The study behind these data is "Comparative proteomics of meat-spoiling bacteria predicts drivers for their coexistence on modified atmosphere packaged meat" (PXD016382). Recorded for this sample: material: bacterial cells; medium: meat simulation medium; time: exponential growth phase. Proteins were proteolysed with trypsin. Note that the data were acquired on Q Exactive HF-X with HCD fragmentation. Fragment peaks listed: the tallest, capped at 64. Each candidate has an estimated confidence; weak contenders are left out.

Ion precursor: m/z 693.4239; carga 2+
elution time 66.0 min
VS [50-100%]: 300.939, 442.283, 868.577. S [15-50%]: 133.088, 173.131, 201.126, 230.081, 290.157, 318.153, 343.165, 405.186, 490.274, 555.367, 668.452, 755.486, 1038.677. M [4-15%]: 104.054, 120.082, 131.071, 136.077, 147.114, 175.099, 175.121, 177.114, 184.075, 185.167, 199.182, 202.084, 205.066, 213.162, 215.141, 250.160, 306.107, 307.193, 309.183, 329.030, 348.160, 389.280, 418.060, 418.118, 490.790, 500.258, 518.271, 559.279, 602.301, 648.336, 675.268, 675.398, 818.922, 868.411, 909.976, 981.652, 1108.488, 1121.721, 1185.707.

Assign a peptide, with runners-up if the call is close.
TVM(ox)GILSLLPGLR
P(correct): 99%

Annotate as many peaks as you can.
104.054 = imm(M); 173.131 = a2; 175.121 = y1; 201.126 = b2; 205.066 = M(ox)G internal; 318.153 = M(ox)GI internal; 348.160 = b3; 405.186 = b4; 442.283 = y4; 490.274 = a5; 500.258 = b5-H2O; 518.271 = b5; 555.367 = y5; 668.452 = y6; 755.486 = y7; 868.577 = y8; 981.652 = y9; 1038.677 = y10; 1121.721 = y11-CH4SO; 1185.707 = y11

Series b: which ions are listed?
b2, b3, b4 and b5.

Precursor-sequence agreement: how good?
Against the calculated m/z of 693.4129, the error is +15.9 ppm.

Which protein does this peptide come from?
Riboflavin biosynthesis protein RibT (KII88_07660, A0AB35G0T4, Leuconostoc gelidum), residues 12 to 24; it is shared, with other genes numbering 1.